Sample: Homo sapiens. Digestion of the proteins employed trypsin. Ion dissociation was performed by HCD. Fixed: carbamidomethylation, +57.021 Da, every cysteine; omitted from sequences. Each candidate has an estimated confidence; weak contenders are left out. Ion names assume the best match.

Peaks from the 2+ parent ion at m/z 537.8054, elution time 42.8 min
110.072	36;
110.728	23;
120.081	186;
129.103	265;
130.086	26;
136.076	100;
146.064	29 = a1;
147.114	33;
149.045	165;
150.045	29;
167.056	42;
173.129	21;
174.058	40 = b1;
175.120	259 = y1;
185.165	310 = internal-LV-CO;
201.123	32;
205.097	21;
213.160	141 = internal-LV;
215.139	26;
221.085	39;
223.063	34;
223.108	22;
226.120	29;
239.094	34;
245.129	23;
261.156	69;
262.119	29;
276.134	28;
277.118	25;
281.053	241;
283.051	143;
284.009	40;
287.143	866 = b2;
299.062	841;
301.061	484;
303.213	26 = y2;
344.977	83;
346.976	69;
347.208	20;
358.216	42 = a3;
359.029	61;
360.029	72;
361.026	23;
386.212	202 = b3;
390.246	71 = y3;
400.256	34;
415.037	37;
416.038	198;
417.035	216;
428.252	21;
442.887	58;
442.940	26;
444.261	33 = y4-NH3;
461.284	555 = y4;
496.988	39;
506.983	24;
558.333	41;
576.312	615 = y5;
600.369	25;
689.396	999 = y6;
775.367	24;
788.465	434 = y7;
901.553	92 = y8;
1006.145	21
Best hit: (+42.01)-MLVIDASKR (very strong)
Modifications: acetylation on the N-terminus; Theoretical neutral mass: 1073.5903 Da; Mass error: +5.5 ppm; Matched intensity: 53%; Cleavages seen: 8 of 8; From protein: Mitogen-activated protein kinase 8 (MAPK8, P45983); Protein's organism: Homo sapiens; Stretches of unproven order: none